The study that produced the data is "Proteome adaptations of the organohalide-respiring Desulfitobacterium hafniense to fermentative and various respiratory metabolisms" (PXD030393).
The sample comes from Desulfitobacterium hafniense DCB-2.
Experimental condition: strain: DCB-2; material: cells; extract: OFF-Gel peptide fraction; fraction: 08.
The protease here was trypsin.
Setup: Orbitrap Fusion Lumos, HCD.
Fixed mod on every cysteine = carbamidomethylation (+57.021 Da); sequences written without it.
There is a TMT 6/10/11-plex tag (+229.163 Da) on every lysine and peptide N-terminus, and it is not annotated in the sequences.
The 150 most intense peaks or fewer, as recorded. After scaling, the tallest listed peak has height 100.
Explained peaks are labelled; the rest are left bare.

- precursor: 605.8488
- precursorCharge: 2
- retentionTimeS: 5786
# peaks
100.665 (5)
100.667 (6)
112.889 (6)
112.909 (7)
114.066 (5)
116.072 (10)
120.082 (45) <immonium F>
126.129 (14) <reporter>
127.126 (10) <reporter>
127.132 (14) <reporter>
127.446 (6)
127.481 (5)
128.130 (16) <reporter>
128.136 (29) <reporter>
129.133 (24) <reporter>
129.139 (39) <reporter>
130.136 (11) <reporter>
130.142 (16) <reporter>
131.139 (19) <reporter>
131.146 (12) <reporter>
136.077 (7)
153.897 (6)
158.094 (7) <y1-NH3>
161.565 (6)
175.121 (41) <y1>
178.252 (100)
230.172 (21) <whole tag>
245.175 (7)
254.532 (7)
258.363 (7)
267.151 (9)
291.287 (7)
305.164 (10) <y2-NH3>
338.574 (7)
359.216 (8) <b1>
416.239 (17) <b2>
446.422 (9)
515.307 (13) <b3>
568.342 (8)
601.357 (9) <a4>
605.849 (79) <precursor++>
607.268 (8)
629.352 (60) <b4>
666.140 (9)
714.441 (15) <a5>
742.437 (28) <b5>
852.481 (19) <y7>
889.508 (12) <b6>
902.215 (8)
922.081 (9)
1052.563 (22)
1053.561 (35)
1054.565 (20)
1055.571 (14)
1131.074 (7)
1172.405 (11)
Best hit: EGVNLFFR
Probability correct: 99%
Bond coverage: 7 of 7; From protein: Cobalt ABC transporter, inner membrane subunit CbiQ (Dhaf_2603, B8FVC1); Location: 112-119; Protein's organism: Desulfitobacterium hafniense